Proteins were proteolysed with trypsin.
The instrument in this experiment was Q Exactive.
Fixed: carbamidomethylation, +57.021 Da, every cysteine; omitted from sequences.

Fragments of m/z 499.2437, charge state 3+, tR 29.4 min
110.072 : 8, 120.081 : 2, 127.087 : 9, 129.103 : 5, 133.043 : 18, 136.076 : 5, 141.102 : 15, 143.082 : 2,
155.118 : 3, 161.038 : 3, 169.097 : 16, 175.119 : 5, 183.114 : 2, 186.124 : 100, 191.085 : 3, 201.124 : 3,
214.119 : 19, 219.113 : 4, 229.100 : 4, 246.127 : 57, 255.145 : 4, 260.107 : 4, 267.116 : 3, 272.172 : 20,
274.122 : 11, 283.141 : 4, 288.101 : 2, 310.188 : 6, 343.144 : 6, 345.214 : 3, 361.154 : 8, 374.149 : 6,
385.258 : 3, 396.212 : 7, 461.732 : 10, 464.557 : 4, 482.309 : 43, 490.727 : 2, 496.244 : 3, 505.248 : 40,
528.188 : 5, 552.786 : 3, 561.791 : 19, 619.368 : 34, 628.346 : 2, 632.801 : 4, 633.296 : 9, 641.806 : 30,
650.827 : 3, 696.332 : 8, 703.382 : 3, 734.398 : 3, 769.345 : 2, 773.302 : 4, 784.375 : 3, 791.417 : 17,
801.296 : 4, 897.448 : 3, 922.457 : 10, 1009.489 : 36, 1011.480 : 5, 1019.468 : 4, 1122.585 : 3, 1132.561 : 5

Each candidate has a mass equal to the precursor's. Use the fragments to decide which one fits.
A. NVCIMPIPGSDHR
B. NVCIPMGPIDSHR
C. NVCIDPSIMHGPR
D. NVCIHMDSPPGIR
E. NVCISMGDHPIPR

E: NVCISMGDHPIPR. Matched b and y ion counts: 8 for A, 8 for B, 9 for C, 9 for D and 17 for E.

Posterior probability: 99%
Labelled peaks:
ion	m/z
y1	175.12
y2	272.17
y3	385.26
y4	482.31
y5	619.37
y5++	310.19
y6	734.40
y7	791.42
y7++	396.21
y8	922.46
y8++	461.73
y9	1009.49
y9++	505.25
y10++	561.79
y11++	641.81
b2	214.12
b3	374.15
y2-NH3	255.15
y9-H2O++	496.24
y10-H2O++	552.79
y11-H2O++	632.80
y11-NH3++	633.30
a2	186.12
int IS-H2O	183.11
int IS	201.12
int CI-CO	246.13
int VC	260.11
int CI	274.12
int CIS-H2O	343.14
int CIS	361.15
imm(H)	110.07
imm(C(cam))	133.04